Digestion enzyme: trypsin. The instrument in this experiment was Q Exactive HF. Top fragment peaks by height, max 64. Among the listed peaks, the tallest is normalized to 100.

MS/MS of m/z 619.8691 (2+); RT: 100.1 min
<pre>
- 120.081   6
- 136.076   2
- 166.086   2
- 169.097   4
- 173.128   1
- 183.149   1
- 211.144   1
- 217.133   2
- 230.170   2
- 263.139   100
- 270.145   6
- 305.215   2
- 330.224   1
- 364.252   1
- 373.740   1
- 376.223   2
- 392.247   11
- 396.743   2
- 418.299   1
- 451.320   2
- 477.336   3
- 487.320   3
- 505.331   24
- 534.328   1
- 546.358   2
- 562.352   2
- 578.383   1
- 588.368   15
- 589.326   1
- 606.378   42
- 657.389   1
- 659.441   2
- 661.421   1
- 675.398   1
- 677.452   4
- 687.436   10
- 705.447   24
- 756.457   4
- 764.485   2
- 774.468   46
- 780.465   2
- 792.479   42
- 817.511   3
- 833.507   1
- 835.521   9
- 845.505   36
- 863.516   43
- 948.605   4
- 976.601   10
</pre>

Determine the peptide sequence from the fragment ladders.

The 2+ precursor at m/z 619.8691 corresponds to a neutral mass of 1237.724 Da.

The y ions, taken from the C-terminus, build up from water plus a proton (19.018):
y1 166.086: +147.068 = F
y2 263.139: +97.053 = P
y3 376.223: +113.084 = L/I
Delta mass, final y ion to intact peptide (MH+): 862.51 = an open gap

Here is the b series, read from the N-terminus and starting from a proton (1.007):
b1 392.247: +391.240 = S with the terminal +304.21
b2 505.331: +113.084 = L/I
b3 606.378: +101.047 = T
b4 705.447: +99.069 = V
b5 792.479: +87.032 = S
b6 863.516: +71.037 = A
b7 976.601: +113.085 = L/I
Spacing between the final b ion and MH+ minus water: 244.12 = perhaps F + P, or L/I + M (order unknown)

The peptide assignment is [TMTpro]-SITVSALPF, for which the calculated mass is 1237.724 Da. The masses do not tell L from I, so that choice is not read from the ladders.

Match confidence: very high, 99%
Assignments: 166.086 y(1) +F, 263.139 y(2) +P, 376.223 y(3) +L, 392.247 b(1) +[TMTpro]-S, 505.331 b(2) +I, 606.378 b(3) +T, 705.447 b(4) +V, 792.479 b(5) +S, 863.516 b(6) +A, 976.601 b(7) +L, 487.320 b(2)-H2O, 588.368 b(3)-H2O, 687.436 b(4)-H2O, 774.468 b(5)-H2O, 845.505 b(6)-H2O, 364.252 a(1), 477.336 a(2), 578.383 a(3), 677.452 a(4), 764.485 a(5), 835.521 a(6), 948.605 a(7), 183.149 int. LP-CO, 211.144 int. LP, 120.081 Imm-F, 305.215 tag ion